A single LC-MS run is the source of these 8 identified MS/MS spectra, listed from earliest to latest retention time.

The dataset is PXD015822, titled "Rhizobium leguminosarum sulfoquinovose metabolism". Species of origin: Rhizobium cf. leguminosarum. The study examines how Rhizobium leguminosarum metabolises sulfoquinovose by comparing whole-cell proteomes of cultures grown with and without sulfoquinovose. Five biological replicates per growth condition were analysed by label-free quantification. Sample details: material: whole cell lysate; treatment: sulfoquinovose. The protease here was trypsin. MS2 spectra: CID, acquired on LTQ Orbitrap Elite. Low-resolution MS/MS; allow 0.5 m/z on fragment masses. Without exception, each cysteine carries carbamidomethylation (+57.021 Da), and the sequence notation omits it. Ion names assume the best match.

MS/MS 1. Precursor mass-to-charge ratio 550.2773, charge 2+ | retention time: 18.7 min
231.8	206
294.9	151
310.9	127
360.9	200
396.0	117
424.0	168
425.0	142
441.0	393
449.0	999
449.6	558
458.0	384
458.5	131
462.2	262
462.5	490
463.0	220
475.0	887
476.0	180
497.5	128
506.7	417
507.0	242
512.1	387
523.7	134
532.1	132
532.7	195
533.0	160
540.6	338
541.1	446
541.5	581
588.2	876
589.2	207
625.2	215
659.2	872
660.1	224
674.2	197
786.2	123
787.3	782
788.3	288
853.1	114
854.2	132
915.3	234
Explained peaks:
ion	m/z
y2	231.8
y3	360.9
b4-NH3	424.0
b4	441.0
y8++ or y4-NH3	458.0
y4	475.0
y4 13C	476.0
y9++	506.7
b5	512.1
p-H2O++	541.1
y5	588.2
y5 13C	589.2
b6	625.2
y6	659.2
y6 13C	660.1
y7	787.3
y7 13C	788.3
y8	915.3
Ranking:
#1 SPQQAINEGR | 0.99
Matched intensity: 56% | Residues the ladder does not order: G9-R10

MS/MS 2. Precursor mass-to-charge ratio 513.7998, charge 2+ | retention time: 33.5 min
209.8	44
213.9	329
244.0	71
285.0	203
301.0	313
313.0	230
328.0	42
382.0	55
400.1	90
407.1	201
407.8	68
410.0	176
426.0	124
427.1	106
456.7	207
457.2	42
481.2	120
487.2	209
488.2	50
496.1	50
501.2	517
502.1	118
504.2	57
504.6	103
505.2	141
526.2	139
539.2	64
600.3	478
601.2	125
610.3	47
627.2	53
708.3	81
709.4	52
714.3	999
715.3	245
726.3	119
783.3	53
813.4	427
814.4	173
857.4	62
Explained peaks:
ion	m/z
b3	213.9
y2	244.0
a4	285.0
y3	301.0
b4	313.0
y4	400.1
y8++	407.1
b5-NH3	410.0
b5	427.1
y9++	456.7
y5	501.2
y5 13C	502.1
p-H2O++	504.6
b6	526.2
y6	600.3
y6 13C	601.2
b7-NH3	610.3
b7	627.2
b8-H2O	708.3
y7	714.3
y7 13C	715.3
b8	726.3
b9	783.3
y8	813.4
y8 13C	814.4
Ranking:
#1 GGVVNVTVGPK | 0.99
Matched intensity: 83% | Residues the ladder does not order: P10-K11

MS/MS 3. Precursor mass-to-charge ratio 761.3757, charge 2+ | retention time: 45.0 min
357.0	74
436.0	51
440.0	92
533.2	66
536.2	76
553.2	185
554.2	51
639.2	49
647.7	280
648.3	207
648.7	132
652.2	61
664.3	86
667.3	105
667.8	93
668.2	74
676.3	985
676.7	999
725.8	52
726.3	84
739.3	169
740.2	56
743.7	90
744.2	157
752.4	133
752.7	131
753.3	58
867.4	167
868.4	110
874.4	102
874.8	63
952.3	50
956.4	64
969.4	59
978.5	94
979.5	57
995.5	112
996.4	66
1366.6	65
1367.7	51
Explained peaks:
ion	m/z
y3	440.0
y4-NH3	536.2
y4	553.2
y4 13C	554.2
y12++	647.7
y5	652.2
y13-H2O++	667.3
y13++	676.7
y14++	726.3
y6	739.3
y6 13C	740.2
p-H2O++	752.4
y8	867.4
y8 13C	868.4
b11-NH3	952.3
b11	969.4
y9-NH3	978.5
y9-NH3 13C	979.5
y9	995.5
y9 13C	996.4
b14	1366.6
b14 13C	1367.7
Ranking:
#1 AVGPSDQGASVLFHH | 0.99
Matched intensity: 55% | Residues the ladder does not order: P4-D6, G8-A9, F13-H14

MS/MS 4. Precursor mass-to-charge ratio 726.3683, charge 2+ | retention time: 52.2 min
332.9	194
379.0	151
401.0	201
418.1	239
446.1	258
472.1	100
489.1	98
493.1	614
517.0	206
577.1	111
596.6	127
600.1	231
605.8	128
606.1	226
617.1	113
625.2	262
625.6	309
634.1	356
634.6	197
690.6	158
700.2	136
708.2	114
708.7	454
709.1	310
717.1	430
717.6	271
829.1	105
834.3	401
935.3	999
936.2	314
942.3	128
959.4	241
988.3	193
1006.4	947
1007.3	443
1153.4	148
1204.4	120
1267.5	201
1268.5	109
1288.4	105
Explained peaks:
ion	m/z
y3	379.0
a5	418.1
b5	446.1
a6	489.1
y4	493.1
b6	517.0
y10++	577.1
y11-H2O++	596.6
b7-H2O	600.1
y11++	605.8
y12-H2O++	625.2
y12++	634.1
y13++	690.6
p-H2O++	717.1
y7	834.3
y8	935.3
y8 13C	936.2
b10-NH3	942.3
b10	959.4
y9-H2O	988.3
y9	1006.4
y9 13C	1007.3
y10	1153.4
b12	1204.4
y12	1267.5
y12 13C	1268.5
b13-NH3	1288.4
Ranking:
#1 ALGGFATNNINMTK | 0.99
Matched intensity: 74% | Residues the ladder does not order: N8-I10, T13-K14

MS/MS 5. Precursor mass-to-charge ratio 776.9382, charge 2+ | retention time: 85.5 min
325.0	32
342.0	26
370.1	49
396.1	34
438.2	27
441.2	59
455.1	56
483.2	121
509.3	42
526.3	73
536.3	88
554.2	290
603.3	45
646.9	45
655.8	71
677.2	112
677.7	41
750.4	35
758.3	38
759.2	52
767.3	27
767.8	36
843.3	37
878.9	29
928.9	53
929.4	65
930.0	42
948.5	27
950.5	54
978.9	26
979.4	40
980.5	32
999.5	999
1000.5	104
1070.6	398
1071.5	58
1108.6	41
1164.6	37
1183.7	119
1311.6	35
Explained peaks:
ion	m/z
b5	370.1
b6	483.2
a7	526.3
b7-H2O	536.3
b7	554.2
y5	603.3
b11	950.5
y9	999.5
y9 13C	1000.5
y10	1070.6
y10 13C	1071.5
b13	1164.6
y11	1183.7
Ranking:
#1 GGAALLAPEAVDVLTR | 0.90
Matched intensity: 68% | Residues the ladder does not order: G1-L5, P8-V11, D12-V13, L14-R16

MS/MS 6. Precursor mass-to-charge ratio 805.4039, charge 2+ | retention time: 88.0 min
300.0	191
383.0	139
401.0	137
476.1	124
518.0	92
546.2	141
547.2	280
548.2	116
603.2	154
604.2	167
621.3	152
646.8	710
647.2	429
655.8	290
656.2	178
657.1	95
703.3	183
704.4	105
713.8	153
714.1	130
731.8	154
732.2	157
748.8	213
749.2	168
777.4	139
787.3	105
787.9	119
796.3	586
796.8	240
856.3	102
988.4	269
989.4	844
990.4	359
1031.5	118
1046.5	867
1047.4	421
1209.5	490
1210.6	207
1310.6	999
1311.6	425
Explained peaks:
ion	m/z
b2	300.0
b3-H2O	383.0
b3	401.0
y4	476.1
b4-H2O	546.2
y5	547.2
y5 13C	548.2
b5-H2O	603.2
b5-NH3	604.2
b5	621.3
y12-H2O++	646.8
y12++	655.8
y13++	748.8
y7	777.4
p-H2O++	796.3
y9	989.4
y9 13C	990.4
y10	1046.5
y10 13C	1047.4
y11	1209.5
y11 13C	1210.6
y12	1310.6
y12 13C	1311.6
Ranking:
#1 IWTYGPDMVASLTR | 0.99
Matched intensity: 74% | Residues the ladder does not order: P6-D7, M8-V9, S11-R14

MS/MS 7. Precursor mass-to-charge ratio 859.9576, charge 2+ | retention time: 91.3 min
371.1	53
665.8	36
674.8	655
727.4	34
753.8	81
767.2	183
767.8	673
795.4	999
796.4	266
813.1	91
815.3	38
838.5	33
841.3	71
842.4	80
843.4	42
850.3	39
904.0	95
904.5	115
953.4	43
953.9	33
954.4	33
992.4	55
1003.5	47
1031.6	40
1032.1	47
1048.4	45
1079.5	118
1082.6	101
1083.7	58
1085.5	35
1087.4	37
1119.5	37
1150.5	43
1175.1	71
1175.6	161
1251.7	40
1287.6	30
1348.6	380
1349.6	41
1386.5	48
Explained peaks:
ion	m/z
b3	371.1
y13-H2O++	665.8
y13++	674.8
b7	727.4
y14++	767.8
b8	841.3
b9-NH3	953.4
y9	992.4
y10	1079.5
y11	1150.5
y12	1251.7
b12	1287.6
y13	1348.6
y13 13C	1349.6
b13	1386.5
Ranking:
#1 LAWPTASNEVFAVVSK | 0.99
Matched intensity: 45% | Residues the ladder does not order: L1-A2, E9-A12, V14-K16

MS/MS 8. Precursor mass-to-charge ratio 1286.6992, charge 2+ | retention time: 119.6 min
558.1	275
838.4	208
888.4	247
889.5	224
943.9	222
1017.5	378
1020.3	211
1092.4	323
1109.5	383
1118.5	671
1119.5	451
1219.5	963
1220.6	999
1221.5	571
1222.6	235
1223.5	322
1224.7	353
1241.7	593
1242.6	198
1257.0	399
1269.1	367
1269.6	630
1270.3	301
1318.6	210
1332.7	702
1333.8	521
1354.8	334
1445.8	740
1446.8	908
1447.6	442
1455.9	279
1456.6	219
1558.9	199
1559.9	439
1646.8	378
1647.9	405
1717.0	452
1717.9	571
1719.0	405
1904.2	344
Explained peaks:
ion	m/z
b9-H2O	838.4
y8	888.4
y9	1017.5
y10	1118.5
y10 13C	1119.5
y11	1219.5
y12	1332.7
y12 13C	1333.8
y13	1445.8
y14	1558.9
y16	1717.0
y16 13C	1717.9
Ranking:
#1 TALQNAASVASLLITTEAM(+15.99)IAELPK | 0.90
Matched intensity: 36% | Residues the ladder does not order: T1-V9, A10-S11, A18-K25